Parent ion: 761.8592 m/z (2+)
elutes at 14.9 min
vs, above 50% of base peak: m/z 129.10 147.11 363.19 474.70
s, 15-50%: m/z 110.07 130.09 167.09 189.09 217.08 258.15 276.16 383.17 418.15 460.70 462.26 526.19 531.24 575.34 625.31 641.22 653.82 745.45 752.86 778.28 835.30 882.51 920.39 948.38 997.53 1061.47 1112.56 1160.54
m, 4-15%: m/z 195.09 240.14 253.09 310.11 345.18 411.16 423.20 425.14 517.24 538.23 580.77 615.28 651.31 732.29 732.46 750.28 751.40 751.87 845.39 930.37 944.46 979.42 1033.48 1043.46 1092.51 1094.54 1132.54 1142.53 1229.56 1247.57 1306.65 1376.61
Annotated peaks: 110.07 imm H, 129.10 y1-H2O, 130.09 y1-NH3, 147.11 y1, 167.09 GH-CO internal, 189.09 a2, 195.09 GH internal, 217.08 b2, 253.09 HD internal, 258.15 y2-H2O, 276.16 y2, 310.11 GHD internal, 345.18 y3-H2O, 363.19 y3, 383.17 a4, 411.16 b4, 418.15 b8++, 423.20 DHGL internal, 425.14 GHDD internal, 462.26 y4, 474.70 b9++, 526.19 b5, 531.24 b10++, 575.34 y5, 580.77 b11++, 615.28 b12-H2O++, 625.31 y11++, 641.22 b6, 653.82 y12++, 745.45 y7, 752.86 precursor-H2O++, 778.28 b7, 835.30 b8, 882.51 y8, 920.39 a9, 930.37 b9-H2O, 948.38 b9, 997.53 y9, 1033.48 a10, 1043.46 b10-H2O, 1061.47 b10, 1112.56 y10, 1132.54 a11, 1142.53 b11-H2O, 1160.54 b11, 1229.56 b12-H2O, 1247.57 b12, 1306.65 y12, 1376.61 b13
Top candidate: SEGHDDHGLLVSEK (high)
Formula: C63H99N19O25
Calculated mass: 1521.7059 Da
Intensity explained: 90%
Bond coverage: 12 of 13
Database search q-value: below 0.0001
Neutral mass: 1521.704 Da
Residues whose order the peaks leave open: S1-E2

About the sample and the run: Peptides were generated by digestion with trypsin. The data were collected using HCD fragmentation.